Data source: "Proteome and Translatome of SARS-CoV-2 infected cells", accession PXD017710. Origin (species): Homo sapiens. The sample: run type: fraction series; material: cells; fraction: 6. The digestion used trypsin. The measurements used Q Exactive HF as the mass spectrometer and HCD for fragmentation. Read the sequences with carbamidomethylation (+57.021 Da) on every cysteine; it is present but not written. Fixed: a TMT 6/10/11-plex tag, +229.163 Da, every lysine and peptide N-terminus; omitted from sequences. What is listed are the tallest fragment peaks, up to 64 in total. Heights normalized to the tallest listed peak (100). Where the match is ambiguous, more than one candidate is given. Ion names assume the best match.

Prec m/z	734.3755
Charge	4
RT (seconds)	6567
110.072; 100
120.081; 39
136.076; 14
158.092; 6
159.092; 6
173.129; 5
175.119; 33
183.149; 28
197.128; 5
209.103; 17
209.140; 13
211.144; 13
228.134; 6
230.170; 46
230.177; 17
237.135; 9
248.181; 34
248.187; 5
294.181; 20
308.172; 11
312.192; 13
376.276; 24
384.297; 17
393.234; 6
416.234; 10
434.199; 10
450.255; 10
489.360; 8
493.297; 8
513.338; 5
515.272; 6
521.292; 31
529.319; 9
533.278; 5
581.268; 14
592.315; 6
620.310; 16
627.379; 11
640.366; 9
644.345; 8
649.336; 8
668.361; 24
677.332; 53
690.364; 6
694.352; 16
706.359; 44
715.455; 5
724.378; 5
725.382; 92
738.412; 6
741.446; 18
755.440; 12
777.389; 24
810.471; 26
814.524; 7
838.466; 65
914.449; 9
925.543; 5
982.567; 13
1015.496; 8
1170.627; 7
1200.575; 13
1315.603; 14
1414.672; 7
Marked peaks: 175.119 = y1 +R, 434.199 = y4 +GSD, 581.268 = y5 +F, 694.352 = y6 +L, 393.234 = b1 +Y, 450.255 = b2 +G, 521.292 = b3 +A, 668.361 = b4 +F, 725.382 = b5 +G, 838.466 = b6 +L, 158.092 = y1-NH3, 677.332 = y6-NH3, 777.389 = y7-CH4SO, 914.449 = y8-CH4SO, 1015.496 = y9-CH4SO, 1200.575 = y11-CH4SO, 1315.603 = y12-CH4SO, 1414.672 = y13-CH4SO, 493.297 = a3, 640.366 = a4, 810.471 = a6, 183.149 = int. LP-CO, 209.103 = int. AH, 209.140 = int. HV-CO, 211.144 = int. LP, 237.135 = int. HV, 294.181 = int. PIT-H2O, 308.172 = int. VAH, 312.192 = int. PIT, 110.072 = imm. H, 120.081 = imm. F, 136.076 = imm. Y, 230.170 = tag ion
Ranking: {"YGAFGLPITVAHVDGQTHM[Oxidation]LFGSDR": 0.90}
Formula: C129[13C]4H201N34[15N]O38S; Theoretical neutral mass: 2933.4697 Da; Mass error: +1.1 ppm; Share of listed intensity explained: 70%; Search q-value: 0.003; Protein: Glutathione S-transferase kappa 1 (GSTK1, Q9Y2Q3)